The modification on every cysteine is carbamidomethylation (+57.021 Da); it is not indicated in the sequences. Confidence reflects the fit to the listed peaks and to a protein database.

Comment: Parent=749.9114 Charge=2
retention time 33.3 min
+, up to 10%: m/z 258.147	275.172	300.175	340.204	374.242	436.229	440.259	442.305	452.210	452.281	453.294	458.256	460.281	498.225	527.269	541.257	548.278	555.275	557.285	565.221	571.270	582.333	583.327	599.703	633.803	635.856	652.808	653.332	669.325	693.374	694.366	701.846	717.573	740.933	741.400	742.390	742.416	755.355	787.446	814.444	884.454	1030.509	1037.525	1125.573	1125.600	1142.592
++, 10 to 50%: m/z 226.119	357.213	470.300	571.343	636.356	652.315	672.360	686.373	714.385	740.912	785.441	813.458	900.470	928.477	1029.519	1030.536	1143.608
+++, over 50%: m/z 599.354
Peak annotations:
| m/z | ion |
|---|---|
| 275.172 | y2 +QK |
| 374.242 | y3 +V |
| 599.354 | y5 +PQ |
| 714.385 | y6 +D |
| 813.458 | y7 +V |
| 928.477 | y8 +D |
| 1029.519 | y9 +T |
| 1142.592 | y10 +L |
| 635.856 | y11²⁺ +K |
| 693.374 | y12²⁺ +D |
| 357.213 | b3 +IDK |
| 470.300 | b4 +L |
| 571.343 | b5 +T |
| 686.373 | b6 +D |
| 785.441 | b7 +V |
| 900.470 | b8 +D |
| 1125.573 | b10 +PQ |
| 258.147 | y2-NH3 |
| 582.333 | y5-NH3 |
| 452.281 | b4-H2O |
| 442.305 | a4 |
| 740.912 | prec-H2O²⁺ |
| 741.400 | prec-NH3²⁺ |
| 226.119 | internal PQ |
Call: IDKLTDVDPQVQK
Confidence: secure
Modified residues: none
Theoretical neutral mass: 1497.8039 Da
Bonds covered: 10 of 12
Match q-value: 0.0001
Precursor neutral mass: 1497.808 Da

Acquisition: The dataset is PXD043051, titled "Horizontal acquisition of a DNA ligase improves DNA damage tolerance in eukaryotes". The sample material stems from Adineta vaga. Sample conditions: material: whole animal soluble protein extract. Proteins were subjected to digestion with trypsin. Mass spectrometer used: timsTOF Pro.